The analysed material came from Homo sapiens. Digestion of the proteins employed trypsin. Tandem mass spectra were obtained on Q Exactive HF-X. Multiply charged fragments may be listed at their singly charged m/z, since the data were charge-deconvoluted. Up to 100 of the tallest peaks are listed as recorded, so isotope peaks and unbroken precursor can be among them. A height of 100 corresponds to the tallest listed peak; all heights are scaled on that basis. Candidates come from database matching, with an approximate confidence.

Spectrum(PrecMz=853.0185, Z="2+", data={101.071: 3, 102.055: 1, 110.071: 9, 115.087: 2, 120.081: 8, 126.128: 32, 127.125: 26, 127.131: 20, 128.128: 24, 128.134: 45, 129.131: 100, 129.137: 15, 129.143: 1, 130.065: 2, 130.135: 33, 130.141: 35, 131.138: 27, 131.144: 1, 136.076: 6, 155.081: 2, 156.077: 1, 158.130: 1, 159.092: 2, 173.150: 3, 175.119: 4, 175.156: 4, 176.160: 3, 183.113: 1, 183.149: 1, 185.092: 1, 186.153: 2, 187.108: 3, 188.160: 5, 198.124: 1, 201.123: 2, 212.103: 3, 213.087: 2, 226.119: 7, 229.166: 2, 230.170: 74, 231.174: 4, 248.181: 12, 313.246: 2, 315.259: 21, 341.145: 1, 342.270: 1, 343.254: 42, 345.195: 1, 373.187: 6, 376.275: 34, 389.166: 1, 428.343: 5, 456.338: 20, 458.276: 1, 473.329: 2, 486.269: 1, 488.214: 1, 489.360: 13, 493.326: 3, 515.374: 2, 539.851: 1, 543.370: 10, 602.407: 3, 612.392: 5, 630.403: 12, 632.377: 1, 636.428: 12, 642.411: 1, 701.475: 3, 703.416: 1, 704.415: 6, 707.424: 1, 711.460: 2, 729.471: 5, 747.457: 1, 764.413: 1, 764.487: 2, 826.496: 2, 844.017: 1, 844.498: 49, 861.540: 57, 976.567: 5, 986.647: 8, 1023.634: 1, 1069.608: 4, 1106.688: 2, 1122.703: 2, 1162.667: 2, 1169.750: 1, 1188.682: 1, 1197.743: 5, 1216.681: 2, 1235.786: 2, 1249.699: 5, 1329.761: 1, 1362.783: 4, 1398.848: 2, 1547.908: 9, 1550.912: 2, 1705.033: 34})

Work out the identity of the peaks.
376.28 is y1, 489.36 is y2, 636.43 is y3, 764.49 is y4, 861.54 is y5, 976.57 is y6, 1162.67 is y8, 1249.70 is y9, 1362.78 is y10, 343.25 is b1, 456.34 is b2, 543.37 is b3, 630.40 is b4, 729.47 is b5, 844.50 is b6, 1069.61 is b8, 1216.68 is b9, 1329.76 is b10, 747.46 is y4-NH3, 612.39 is b4-H2O, 711.46 is b5-H2O, 315.26 is a1, 428.34 is a2, 515.37 is a3, 602.41 is a4, 701.48 is a5, 1188.68 is a9, 844.02 is precursor-H2O²⁺, 1705.03 is precursor, 183.11 is internal IS-H2O, 185.09 is internal DP-CO, 187.11 is internal SV, 198.12 is internal PQ-CO, 201.12 is internal IS, 213.09 is internal DP, 226.12 is internal PQ, 341.15 is internal DPQ, 373.19 is internal PQF, 389.17 is internal SSVD, 486.27 is internal PQFL, 488.21 is internal DPQF, 101.07 is Imm-Q, 120.08 is Imm-F, 230.17 is intact tag, 126.13 is reporter ion, 127.13 is reporter ion, 127.13 is reporter ion, 128.13 is reporter ion, 128.13 is reporter ion, 129.13 is reporter ion, 129.14 is reporter ion, 129.14 is reporter ion, 130.14 is reporter ion, 130.14 is reporter ion, 131.14 is reporter ion, 131.14 is reporter ion, 231.17 is intact tag+i

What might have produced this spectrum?
(tmt)-LISSVDPQFLK(tmt) (prob. 99%)

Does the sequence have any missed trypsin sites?
None present.

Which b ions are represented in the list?
b1, b2, b3, b4, b5, b6, b8, b9 and b10.